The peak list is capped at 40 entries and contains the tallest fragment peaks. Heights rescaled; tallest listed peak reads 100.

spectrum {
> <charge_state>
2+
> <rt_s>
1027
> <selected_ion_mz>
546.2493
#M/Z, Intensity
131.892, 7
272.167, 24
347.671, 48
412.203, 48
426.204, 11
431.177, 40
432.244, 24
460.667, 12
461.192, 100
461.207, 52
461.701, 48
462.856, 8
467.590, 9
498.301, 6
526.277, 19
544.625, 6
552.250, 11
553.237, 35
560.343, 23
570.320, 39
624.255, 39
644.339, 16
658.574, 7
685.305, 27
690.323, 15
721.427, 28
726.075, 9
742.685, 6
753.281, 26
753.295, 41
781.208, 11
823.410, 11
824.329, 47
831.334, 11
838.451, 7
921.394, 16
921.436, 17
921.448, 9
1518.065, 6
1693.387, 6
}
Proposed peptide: GLPAEQGS[Phospho]PR, very high
Molecular formula: C42H71N14O18P
Monoisotopic mass: 1090.4808 Da
Cleavages seen: 5 of 9
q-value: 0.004
Source protein: Spectrin beta chain, non-erythrocytic 1 (SPTBN1, Q01082)
Protein positions: 2131-2140
Protein's organism: Homo sapiens
Precursor neutral mass: 1090.484 Da
Termini: one end was not made by the enzyme
Fragment matches: 272.167 -> y2; 412.203 -> y8-H3PO4(2+); 461.192 -> y8(2+); 526.277 -> y5-H3PO4; 624.255 -> y5; 753.295 -> y6; 823.410 -> y8-H3PO4; 824.329 -> y7; 921.394 -> y8

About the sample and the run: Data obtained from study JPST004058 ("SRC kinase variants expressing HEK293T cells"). The biological material was derived from Homo sapiens. The proteins were cleaved with trypsin.